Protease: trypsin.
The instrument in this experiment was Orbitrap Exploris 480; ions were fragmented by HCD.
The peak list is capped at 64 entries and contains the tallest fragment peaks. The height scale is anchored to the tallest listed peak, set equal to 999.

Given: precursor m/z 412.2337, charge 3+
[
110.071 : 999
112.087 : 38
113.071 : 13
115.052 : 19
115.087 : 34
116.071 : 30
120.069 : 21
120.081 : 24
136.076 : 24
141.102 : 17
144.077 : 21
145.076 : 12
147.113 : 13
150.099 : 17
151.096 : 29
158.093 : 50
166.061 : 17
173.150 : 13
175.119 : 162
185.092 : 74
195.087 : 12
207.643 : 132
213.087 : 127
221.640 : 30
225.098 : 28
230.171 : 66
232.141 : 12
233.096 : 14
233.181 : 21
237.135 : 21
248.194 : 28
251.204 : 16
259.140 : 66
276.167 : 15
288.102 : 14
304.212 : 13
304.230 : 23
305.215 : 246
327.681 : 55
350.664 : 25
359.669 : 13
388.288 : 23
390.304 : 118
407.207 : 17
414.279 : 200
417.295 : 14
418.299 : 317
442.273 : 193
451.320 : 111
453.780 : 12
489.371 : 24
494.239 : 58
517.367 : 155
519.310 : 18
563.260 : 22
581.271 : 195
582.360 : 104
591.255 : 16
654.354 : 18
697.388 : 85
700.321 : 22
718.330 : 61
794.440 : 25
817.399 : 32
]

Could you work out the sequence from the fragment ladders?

With a charge of 3+, the precursor at m/z 412.2337 amounts to 1233.679 Da as a neutral molecule.

With water plus a proton (19.018) as the starting point, the y ladder from the C-terminus reads:
y1 175.119: +156.101 = R
y2 276.167: +101.048 = T
y3 407.207: +131.040 = M
y4 494.239: +87.032 = S
y5 581.271: +87.032 = S
y6 718.330: +137.059 = H
y7 817.399: +99.069 = V
From the end of the y ladder to the whole peptide (MH+): 417.29 = L/I with the terminal +304.21

With a proton (1.007) as the starting point, the b ladder from the N-terminus reads:
b1 418.299: +417.292 = L/I with the terminal +304.21
b2 517.367: +99.068 = V

Peptide: [TMTpro]-IVHSSMTR | calculated mass: 1233.682 Da. The steps do not tell L from I, so the letters chosen there are not shown by the ladders.

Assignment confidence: secure, 99%
Assigned peaks: 110.071 is immonium H, 418.299 is b1, 305.215 is cleaved tag, 581.271 is y5, 175.119 is y1, 517.367 is b2, 390.304 is a1, 259.140 is y2-NH3, 718.330 is y6, 494.239 is y4, 158.093 is y1-NH3, 112.087 is immonium R-NH3, 817.399 is y7, 225.098 is internal HS, 350.664 is y6-H2O²⁺, 489.371 is a2, 563.260 is y5-H2O, 700.321 is y6-H2O, 237.135 is internal VH, 407.207 is y3, 276.167 is y2, 233.096 is internal MT, 359.669 is y6²⁺